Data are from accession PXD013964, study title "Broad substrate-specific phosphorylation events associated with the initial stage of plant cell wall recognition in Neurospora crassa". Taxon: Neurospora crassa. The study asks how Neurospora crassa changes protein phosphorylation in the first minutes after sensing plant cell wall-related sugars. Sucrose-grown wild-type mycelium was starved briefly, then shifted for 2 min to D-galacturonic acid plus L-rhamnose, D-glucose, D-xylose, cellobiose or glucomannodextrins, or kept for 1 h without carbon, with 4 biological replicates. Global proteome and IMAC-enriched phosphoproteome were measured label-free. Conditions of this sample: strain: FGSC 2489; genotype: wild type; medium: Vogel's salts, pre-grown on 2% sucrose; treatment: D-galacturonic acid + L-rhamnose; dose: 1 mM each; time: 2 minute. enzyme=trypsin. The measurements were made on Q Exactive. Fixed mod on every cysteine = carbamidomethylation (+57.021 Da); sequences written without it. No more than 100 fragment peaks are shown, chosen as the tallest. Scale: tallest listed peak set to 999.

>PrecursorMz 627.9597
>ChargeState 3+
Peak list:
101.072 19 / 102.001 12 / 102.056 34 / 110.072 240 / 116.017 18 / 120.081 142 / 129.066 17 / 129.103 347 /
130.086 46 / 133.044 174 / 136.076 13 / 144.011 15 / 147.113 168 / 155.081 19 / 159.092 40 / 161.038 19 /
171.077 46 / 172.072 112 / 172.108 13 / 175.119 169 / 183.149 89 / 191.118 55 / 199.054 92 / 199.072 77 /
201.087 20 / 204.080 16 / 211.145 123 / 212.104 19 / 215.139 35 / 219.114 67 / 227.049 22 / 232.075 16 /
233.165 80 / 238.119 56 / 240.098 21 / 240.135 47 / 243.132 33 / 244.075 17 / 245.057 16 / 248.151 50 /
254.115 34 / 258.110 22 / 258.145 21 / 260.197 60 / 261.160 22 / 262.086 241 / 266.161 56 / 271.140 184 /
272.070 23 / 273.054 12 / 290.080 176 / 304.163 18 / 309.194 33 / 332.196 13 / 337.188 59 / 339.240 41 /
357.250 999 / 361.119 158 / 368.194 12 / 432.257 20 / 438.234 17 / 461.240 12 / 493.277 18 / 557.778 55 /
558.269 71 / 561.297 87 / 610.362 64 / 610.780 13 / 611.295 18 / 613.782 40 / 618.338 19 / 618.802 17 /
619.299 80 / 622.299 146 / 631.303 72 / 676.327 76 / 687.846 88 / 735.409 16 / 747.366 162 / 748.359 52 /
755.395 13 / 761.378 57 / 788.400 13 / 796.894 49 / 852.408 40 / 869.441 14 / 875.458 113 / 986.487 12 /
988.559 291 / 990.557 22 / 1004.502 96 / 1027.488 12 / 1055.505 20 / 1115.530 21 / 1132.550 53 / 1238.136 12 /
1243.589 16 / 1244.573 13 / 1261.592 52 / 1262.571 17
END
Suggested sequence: CEAFIEQEKADEKER
Confidence in the match: 99%
Modified residues: only the fixed ones | Calculated mass: 1880.8574 Da | Matched intensity: 36% | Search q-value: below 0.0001 | Measured neutral mass: 1880.857 Da | Residues the ladder does not order: C1-E2
Interpreted peaks:
y(1): 175.119
y(2): 304.163
y(3): 432.257
y(4): 561.297
y(5): 676.327
y(6): 747.366
y(7): 875.458
y(7)++: 438.234
y(8): 1004.502
y(9): 1132.550
y(10): 1261.592
y(10)++: 631.303
y(11)++: 687.846
y(12)++: 761.378
y(13)++: 796.894
b(2): 290.080
b(3): 361.119
y(8)-H2O: 986.487
y(9)-NH3: 1115.530
y(9)-H2O++: 557.778
y(9)-NH3++: 558.269
y(10)-H2O: 1243.589
y(10)-NH3: 1244.573
y(10)-H2O++: 622.299
y(13)-NH3++: 788.400
y(14)-H2O++: 852.408
b(2)-H2O: 272.070
a(1): 133.044
a(2): 262.086
int AFI: 332.196
int EAFI: 461.240
imm. Q: 101.072
imm. E: 102.056
imm. F: 120.081